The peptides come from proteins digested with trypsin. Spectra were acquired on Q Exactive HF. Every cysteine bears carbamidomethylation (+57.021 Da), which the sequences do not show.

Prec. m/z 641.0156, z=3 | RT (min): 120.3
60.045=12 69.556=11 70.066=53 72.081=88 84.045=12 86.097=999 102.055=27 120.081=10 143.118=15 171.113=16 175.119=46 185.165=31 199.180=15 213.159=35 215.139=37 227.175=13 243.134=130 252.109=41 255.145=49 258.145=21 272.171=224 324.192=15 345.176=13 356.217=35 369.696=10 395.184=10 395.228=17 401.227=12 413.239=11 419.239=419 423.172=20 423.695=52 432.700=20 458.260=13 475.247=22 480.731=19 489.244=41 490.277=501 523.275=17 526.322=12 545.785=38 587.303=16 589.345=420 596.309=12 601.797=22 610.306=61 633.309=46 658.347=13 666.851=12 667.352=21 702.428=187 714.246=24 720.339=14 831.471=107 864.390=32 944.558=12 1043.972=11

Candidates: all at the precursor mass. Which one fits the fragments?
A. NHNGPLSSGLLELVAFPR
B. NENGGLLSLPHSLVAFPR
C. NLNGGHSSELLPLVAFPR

A, sequence NHNGPLSSGLLELVAFPR. b and y ions that find a matching peak: 18 for A, 9 for B and 8 for C.

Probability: 0.99
Assignments:
60.05	immonium S
70.07	immonium P
72.08	immonium V
84.05	immonium E-H2O
86.10	immonium L/I
102.06	immonium E
120.08	immonium F
143.12	int(GL-CO)
171.11	int(GL)
175.12	y(1)
185.17	int(LV-CO)
199.18	int(LL-CO)
213.16	int(LV)
215.14	int(LE-CO)
227.18	int(LL)
243.13	int(LE)
252.11	b(2)
255.15	y(2)-NH3
258.15	int(SGL)
272.17	y(2)
345.18	int(LSSG)
356.22	int(LLE)
395.18	b(8)-H2O²⁺
401.23	y(3)-H2O
413.24	int(GLLE)
419.24	y(3)
423.17	b(4)
423.70	b(9)-H2O²⁺
432.70	b(9)²⁺
480.73	b(10)-NH3²⁺
489.24	b(10)²⁺
490.28	y(4)
545.79	b(11)²⁺
589.35	y(5)
601.80	b(12)-NH3²⁺
610.31	b(12)²⁺
633.31	b(6)
666.85	b(13)²⁺
702.43	y(6)
720.34	b(7)
831.47	y(7)
864.39	b(9)
944.56	y(8)